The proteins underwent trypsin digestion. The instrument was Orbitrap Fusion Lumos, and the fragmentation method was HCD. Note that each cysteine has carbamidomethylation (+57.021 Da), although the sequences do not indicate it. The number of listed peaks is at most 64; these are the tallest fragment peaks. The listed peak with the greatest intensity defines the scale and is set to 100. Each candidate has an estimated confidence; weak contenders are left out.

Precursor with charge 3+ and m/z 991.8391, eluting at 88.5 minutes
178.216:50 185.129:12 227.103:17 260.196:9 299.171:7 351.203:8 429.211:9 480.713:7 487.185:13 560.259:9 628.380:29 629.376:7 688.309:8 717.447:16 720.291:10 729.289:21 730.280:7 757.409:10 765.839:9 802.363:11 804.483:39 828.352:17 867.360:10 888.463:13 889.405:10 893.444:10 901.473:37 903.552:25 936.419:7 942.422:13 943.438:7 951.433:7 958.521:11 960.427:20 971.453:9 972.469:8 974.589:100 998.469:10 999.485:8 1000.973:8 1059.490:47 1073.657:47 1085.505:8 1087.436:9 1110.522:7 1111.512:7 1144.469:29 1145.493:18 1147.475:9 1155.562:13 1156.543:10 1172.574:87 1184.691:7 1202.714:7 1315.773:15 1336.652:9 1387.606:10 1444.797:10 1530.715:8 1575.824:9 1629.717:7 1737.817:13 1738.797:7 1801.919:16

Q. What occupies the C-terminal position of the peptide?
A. Lysine, i.e. K.

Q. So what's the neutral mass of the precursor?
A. 2972.495 Da = 3 × (m/z − 1.00728).

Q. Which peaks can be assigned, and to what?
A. 974.589 = y10+; 1172.574 = b10+; 1059.490 = b9+; 1073.657 = y11+; 804.483 = y8+; 901.473 = y17++; 903.552 = y9+; 729.289 = int. PEMENQ; 960.427 = b8+; 227.103 = int. PE; 1801.919 = y17+; 717.447 = y7+; 1315.773 = y13+; 942.422 = b8-H2O+; 487.185 = int. PEME; 1155.562 = b10-NH3+; 802.363 = b6+; 1444.797 = y14+; 260.196 = y2+; 1575.824 = y15+; 429.211 = b3+; 688.309 = b5+; 1085.505 = b19++; 1184.691 = y12-NH3+; 480.713 = b8++; 299.171 = int. QVA

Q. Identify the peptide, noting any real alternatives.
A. K[GG]GEQMNSAVLPEMENQVAVSSLSAVIK
Match probability: 99%

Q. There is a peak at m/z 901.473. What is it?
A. m/z 901.473 is labelled y17++, which refers to the last 17 residues (PEMENQVAVSSLSAVIK), charge 2+.